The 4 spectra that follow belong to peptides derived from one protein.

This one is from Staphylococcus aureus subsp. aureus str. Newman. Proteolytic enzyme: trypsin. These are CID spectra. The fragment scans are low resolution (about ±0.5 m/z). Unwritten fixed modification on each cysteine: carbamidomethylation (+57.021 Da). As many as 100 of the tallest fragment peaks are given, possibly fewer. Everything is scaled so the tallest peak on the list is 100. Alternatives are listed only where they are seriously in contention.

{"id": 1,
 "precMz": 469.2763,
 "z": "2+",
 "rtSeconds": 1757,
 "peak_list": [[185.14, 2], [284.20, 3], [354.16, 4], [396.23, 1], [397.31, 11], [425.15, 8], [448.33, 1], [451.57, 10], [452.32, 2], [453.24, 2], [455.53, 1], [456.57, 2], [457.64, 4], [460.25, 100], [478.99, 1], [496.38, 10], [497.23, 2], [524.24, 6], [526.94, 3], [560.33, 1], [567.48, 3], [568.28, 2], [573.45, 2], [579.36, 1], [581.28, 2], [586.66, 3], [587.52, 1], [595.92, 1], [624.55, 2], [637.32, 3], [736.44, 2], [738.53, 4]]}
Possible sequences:
1. QANGAVLVR(+10) (0.99)
Annotated peaks:
- y1, 185.14
- y2, 284.20
- y3, 397.31
- y4, 496.38
- y5, 567.48
- y6, 624.55
- y7, 738.53
- b4-NH3, 354.16
- b5-NH3, 425.15
- b6-NH3, 524.24
- b7-NH3, 637.32
- p-H2O^2+, 460.25
- y4 iso1, 497.23

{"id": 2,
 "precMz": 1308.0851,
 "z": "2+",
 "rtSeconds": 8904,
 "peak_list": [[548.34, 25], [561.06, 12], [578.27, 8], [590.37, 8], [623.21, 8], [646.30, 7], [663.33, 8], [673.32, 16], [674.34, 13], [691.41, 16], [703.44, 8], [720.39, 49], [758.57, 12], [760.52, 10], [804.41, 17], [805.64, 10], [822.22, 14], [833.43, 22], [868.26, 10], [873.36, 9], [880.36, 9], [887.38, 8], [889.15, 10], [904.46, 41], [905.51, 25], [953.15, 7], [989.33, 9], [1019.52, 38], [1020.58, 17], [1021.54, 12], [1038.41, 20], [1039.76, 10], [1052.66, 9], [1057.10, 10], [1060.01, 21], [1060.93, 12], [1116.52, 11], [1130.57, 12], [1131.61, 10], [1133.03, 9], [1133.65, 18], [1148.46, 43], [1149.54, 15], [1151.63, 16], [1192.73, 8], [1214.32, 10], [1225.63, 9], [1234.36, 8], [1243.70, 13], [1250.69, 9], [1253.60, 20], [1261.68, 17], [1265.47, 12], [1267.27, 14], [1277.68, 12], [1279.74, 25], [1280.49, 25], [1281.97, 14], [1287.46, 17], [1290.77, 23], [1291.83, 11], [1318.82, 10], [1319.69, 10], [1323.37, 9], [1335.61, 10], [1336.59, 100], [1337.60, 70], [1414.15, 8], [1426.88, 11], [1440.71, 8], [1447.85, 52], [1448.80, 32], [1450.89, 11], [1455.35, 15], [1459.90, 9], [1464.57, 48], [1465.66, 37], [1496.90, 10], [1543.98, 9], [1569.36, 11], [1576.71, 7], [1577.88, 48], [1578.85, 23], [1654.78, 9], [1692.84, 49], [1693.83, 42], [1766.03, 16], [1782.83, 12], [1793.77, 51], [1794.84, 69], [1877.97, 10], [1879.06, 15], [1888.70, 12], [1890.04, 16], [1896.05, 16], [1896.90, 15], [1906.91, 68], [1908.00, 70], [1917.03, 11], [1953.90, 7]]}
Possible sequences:
1. EDSYTILTDIQGMEDALGDMDFK(+8) (0.99)
Annotated peaks:
- y4, 548.34
- y5, 663.33
- y6, 720.39
- y7, 833.43
- y8, 904.46
- y9, 1019.52
- y10, 1148.46
- y12, 1336.59
- y13, 1464.57
- y14, 1577.88
- y15, 1692.84
- y16, 1793.77
- y17, 1906.91
- y22^2+, 1243.70
- b9, 1038.41
- b10, 1151.63
- b11, 1279.74
- b16, 1782.83
- y5-NH3, 646.30
- y6-NH3, 703.44
- y8-NH3, 887.38
- y10-H2O, 1130.57
- b5-H2O, 578.27
- b6-H2O, 691.41
- b7-H2O, 804.41
- b11-H2O, 1261.68
- b17-H2O, 1877.97
- b10-H2O or y20-H2O^2+, 1133.65
- y10-H2O iso1, 1131.61
- y10 iso1, 1149.54
- y12 iso1, 1337.60
- y13 iso1, 1465.66
- y14 iso1, 1578.85
- y15 iso1, 1693.83
- y16 iso1, 1794.84
- y17 iso1, 1908.00

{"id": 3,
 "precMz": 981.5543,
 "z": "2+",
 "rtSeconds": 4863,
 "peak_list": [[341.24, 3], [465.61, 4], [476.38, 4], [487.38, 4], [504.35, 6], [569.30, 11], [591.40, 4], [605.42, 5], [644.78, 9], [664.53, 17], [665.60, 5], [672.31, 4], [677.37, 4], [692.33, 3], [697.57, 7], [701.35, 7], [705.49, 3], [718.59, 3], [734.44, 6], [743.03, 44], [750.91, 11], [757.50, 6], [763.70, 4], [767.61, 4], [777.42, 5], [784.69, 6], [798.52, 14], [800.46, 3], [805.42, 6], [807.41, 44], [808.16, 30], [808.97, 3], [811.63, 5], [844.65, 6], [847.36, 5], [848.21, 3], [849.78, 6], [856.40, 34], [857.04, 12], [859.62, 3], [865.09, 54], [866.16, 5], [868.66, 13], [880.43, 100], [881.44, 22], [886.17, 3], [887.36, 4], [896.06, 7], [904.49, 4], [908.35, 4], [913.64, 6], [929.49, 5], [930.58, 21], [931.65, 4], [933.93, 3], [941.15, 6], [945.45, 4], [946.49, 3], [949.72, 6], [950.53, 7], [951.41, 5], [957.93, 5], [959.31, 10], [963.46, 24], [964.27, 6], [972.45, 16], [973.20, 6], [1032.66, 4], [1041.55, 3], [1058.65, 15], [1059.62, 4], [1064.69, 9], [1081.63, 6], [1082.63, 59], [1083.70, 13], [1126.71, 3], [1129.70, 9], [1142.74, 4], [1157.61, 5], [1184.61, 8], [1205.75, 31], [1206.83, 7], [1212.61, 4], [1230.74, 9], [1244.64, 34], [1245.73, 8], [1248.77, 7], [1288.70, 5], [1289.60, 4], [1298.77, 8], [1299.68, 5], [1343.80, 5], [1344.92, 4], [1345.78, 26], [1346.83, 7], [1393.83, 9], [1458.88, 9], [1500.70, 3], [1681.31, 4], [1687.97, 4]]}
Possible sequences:
1. K(+8)PDEIR(+10)PLDSEVGILPR(+10) (0.99)
Annotated peaks:
- y6, 664.53
- y8, 880.43
- y11, 1205.75
- y13^2+, 743.03
- y14^2+, 807.41
- y15^2+, 865.09
- b5, 591.40
- b6, 757.50
- b9, 1082.63
- b11, 1298.77
- y14-H2O^2+, 798.52
- b8-H2O, 949.72
- b8-NH3, 950.53
- b9-H2O, 1064.69
- p-H2O^2+, 972.45
- y6 iso1, 665.60
- y8 iso1, 881.44
- b8-NH3 iso1, 951.41
- b9 iso1, 1083.70
- y11 iso1, 1206.83
- b11 iso1, 1299.68

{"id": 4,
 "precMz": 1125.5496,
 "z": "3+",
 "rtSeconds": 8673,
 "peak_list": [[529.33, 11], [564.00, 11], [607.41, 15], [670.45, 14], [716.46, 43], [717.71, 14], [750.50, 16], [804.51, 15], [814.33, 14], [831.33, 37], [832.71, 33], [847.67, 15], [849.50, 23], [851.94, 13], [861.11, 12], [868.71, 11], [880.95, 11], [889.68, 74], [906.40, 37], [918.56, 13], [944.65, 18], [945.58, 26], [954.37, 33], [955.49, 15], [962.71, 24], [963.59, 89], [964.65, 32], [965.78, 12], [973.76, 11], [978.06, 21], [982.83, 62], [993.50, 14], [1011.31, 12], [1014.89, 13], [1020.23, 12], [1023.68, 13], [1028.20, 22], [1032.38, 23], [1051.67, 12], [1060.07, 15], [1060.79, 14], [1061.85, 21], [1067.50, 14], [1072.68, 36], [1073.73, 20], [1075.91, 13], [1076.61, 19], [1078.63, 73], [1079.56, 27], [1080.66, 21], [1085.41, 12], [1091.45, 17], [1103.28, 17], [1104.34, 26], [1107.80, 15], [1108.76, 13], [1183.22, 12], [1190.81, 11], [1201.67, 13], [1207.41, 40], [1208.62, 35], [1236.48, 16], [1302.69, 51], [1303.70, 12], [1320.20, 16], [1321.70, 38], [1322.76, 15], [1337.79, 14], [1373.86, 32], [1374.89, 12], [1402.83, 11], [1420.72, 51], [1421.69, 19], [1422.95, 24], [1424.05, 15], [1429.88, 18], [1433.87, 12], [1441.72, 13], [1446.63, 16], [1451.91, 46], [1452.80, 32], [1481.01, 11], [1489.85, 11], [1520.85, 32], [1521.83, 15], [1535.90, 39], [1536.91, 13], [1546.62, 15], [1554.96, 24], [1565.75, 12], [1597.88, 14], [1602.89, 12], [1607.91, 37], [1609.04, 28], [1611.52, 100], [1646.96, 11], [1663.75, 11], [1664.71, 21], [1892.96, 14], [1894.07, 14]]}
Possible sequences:
1. DENLDNLK(+8)EEIVNEFIDEEDPENELLIK(+8) (0.99)
Annotated peaks:
- y8, 963.59
- y9, 1078.63
- y16^2+, 978.06
- y22^2+, 1337.79
- y26^2+, 1565.75
- b7, 814.33
- b11, 1321.70
- b12, 1420.72
- b14, 1663.75
- b14^2+, 832.71
- b15^2+, 906.40
- b16^2+, 962.71
- b17^2+, 1020.23
- y7-NH3, 849.50
- y8-H2O, 945.58
- y8 iso1, 964.65
- b11 iso1, 1322.76
- b12 iso1, 1421.69

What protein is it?
Polyribonucleotide nucleotidyltransferase (pnp, A6QGH3).

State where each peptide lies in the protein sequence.
QANGAVLVR (27-35), DENLDNLKEEIVNEFIDEEDPENELLIK (268-295), KPDEIRPLDSEVGILPR (324-340), EDSYTILTDIQGMEDALGDMDFK (476-498).

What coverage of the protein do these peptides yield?
The coverage comes to 77 of 698 residues, or 11%.